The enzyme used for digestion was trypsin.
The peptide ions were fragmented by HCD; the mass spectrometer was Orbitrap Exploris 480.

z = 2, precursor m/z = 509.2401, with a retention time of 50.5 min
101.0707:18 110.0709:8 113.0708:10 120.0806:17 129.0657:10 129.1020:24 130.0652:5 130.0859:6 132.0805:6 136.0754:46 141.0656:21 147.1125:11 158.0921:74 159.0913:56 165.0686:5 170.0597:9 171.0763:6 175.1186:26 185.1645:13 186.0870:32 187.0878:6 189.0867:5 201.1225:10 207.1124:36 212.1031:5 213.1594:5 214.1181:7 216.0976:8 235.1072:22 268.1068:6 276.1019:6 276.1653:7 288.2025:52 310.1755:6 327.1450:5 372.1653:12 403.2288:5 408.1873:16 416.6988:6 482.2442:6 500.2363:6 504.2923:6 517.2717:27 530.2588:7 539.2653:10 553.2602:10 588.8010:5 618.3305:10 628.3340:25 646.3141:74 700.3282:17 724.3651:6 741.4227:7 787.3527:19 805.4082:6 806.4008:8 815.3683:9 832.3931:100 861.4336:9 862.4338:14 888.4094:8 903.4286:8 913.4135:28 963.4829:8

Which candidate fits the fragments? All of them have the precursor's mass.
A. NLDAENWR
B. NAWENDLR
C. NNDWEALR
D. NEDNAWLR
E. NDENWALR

B, NAWENDLR. Matches (b and y ions) = 2 for A, 10 for B, 3 for C, 3 for D and 3 for E.

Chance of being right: 99%
Peak identities: {"158.0921": "a2", "159.0913": "immonium W", "175.1186": "y1", "186.0870": "b2", "288.2025": "y2", "372.1653": "b3", "403.2288": "y3", "408.1873": "y6-NH3²⁺", "416.6988": "y6²⁺", "500.2363": "parent-H2O²⁺", "517.2717": "y4", "646.3141": "y5", "815.3683": "y6-NH3", "832.3931": "y6", "903.4286": "y7"}